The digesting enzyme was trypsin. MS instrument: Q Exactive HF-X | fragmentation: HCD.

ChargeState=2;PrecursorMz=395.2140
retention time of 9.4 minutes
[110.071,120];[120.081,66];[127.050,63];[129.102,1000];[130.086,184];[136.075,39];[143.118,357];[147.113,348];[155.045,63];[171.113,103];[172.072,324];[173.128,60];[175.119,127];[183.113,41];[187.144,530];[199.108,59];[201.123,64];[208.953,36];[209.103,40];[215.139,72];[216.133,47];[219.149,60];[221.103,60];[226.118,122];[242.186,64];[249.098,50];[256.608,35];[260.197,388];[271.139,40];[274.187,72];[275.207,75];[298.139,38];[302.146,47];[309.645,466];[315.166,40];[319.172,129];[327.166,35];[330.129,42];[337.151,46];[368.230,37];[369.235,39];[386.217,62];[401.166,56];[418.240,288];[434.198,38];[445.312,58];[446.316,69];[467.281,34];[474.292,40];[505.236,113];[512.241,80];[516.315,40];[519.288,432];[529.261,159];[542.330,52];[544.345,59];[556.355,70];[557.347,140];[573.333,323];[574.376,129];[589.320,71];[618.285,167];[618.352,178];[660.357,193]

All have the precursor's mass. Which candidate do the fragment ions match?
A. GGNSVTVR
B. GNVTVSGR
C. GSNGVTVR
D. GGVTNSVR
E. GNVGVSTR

B. The b and y ions that match come to 2 for A, 7 for B, 2 for C, 3 for D and 5 for E.

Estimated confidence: confident
Fragment ions:
- b_2-NH3, 155.045
- b_2, 172.072
- y_1, 175.119
- b_3, 271.139
- y_3-NH3, 302.146
- y_3, 319.172
- y_4, 418.240
- y_5, 519.288
- y_6, 618.352